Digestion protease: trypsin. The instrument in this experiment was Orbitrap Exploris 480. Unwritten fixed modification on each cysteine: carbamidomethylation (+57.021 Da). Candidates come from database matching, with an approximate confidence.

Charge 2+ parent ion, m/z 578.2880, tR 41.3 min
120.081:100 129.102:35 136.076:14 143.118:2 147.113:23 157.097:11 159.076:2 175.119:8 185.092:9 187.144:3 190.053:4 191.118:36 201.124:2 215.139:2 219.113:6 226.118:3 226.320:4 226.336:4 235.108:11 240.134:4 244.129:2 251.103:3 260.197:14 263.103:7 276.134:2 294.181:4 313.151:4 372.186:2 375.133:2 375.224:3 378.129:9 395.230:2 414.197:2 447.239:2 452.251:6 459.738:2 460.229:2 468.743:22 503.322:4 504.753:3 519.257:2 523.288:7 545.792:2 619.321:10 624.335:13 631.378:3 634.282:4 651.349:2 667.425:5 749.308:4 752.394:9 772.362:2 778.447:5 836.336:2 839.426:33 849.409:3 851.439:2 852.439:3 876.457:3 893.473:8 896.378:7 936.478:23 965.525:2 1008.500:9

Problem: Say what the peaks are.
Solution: F immonium (120.08), y_1-H2O (129.10), y_1 (147.11), y_2 (260.20), a_2 (235.11), b_3 (378.13), y_8 (1008.50), y_7 (893.47), b_7 (896.38), b_2 (263.10), y_6 (778.45), y_4 (503.32), y_5 (631.38), y_8++ (504.75), y_3 (375.22), int. QKD (372.19), int. DFQK (519.26), y_7++ (447.24)

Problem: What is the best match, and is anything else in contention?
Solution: FDDFQKDLK, 0.99

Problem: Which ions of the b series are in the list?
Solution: b2, b3 and b7.